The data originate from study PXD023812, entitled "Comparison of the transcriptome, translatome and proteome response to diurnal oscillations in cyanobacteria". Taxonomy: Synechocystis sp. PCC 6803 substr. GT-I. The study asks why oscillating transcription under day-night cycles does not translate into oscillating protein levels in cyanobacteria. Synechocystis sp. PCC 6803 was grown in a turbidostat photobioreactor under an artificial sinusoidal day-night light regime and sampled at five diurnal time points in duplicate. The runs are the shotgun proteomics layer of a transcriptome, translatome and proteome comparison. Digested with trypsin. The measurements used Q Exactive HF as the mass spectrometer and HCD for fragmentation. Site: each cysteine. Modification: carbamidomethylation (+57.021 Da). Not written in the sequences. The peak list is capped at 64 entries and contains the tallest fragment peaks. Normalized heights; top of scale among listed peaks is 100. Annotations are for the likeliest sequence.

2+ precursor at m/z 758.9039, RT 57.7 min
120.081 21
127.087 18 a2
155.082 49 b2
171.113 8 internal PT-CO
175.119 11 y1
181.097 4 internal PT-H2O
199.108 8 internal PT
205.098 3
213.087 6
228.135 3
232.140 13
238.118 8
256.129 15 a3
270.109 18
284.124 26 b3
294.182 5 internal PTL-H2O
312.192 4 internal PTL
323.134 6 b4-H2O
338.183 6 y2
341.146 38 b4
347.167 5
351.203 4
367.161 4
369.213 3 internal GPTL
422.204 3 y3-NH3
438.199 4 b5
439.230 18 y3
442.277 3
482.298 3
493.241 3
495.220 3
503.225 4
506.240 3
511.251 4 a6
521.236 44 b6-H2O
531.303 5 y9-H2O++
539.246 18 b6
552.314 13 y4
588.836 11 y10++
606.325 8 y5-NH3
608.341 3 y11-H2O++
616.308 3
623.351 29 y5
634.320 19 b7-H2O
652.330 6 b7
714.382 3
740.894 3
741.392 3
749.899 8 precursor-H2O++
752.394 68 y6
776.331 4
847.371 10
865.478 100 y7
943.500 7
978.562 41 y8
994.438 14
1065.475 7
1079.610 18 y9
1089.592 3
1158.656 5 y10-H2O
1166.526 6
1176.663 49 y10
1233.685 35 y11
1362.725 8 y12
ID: [Delta:H(2)C(2)]-AGEGPTLIEALTYR - 0.90
Mods: an acetaldehyde adduct on the N-terminus; Theoretical neutral mass: 1515.7933 Da; Error: -0.0 ppm; Intensity explained: 81%; Bond coverage: 12 of 13; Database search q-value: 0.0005; Residues the ladder does not order: A1-G2